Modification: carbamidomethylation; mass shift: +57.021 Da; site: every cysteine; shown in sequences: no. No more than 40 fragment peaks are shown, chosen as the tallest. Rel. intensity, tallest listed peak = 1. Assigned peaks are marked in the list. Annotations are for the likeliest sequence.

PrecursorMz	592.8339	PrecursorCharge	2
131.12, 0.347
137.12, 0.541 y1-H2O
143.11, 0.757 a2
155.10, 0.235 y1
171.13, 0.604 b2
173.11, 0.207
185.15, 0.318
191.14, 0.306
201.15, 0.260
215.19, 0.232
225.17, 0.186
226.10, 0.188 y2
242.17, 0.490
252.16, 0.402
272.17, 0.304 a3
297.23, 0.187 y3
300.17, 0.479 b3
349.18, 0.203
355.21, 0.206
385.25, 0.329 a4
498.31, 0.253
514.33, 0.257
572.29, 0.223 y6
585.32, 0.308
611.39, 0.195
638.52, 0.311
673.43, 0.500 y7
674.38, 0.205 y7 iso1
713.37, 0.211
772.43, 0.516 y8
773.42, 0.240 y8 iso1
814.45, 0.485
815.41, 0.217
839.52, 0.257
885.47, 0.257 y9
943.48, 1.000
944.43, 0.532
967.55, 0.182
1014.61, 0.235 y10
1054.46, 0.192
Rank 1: AVEIVTSTSAAK[Label:13C(6)15N(2)]
Confidence in the match: near certain
Modifications: a heavy SILAC label on K12 | Elemental formula: C44[13C]6H89N11[15N]2O19 | Calculated mass: 1183.6540 Da | Matched intensity: 43% | Bond coverage: 8 of 11 | Species: Homo sapiens | Measured neutral mass: 1183.653 Da | Stretches of unproven order: A1-V2, S7-S9

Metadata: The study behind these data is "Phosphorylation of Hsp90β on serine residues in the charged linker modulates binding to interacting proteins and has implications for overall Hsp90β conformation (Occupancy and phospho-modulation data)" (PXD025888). Source species: Homo sapiens. Mass spectrometer used: Orbitrap Fusion. MS2 resolution: low (0.5 m/z tolerance).